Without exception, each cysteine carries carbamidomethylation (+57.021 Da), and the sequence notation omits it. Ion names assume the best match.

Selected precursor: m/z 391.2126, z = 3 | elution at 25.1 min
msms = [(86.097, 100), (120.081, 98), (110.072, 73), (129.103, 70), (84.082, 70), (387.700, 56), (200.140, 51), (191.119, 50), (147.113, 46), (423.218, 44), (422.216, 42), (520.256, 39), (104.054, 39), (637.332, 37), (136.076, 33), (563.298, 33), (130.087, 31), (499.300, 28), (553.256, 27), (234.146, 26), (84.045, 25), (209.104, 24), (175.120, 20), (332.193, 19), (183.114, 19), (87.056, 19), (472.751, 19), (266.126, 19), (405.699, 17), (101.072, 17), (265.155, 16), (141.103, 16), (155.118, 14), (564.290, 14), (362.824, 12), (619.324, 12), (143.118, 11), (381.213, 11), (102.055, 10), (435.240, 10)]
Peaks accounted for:
86.10,imm L/I
120.08,imm F
110.07,imm H
129.10,y1-H2O
84.08,imm K-NH3
387.70,y7 2+
200.14,a2
147.11,y1
423.22,y8 2+
637.33,y6
130.09,y1-NH3
234.15,y2
84.05,imm Q-NH3
209.10,int. AH
87.06,a1
472.75,y9 2+
266.13,int. AHG
101.07,imm Q
619.32,y6-H2O
381.21,y3
Leading candidate: NLVAHGQAFSK
P(correct): 99%
PTMs: none | Calculated mass: 1170.6146 Da | Precursor mass error: +1.2 ppm | Intensity explained: 64% | Source protein: Armadillo repeat-containing protein 6 (ARMC6, Q6NXE6) | Precursor neutral mass: 1170.616 Da | Residues whose order the peaks leave open: N1-L2, G6-A8

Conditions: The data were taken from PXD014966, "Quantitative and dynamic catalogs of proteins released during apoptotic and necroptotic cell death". Sample from Homo sapiens. Sample details: time: 1 h; method: label-free. Digestion of the proteins employed trypsin. Fragmented by HCD.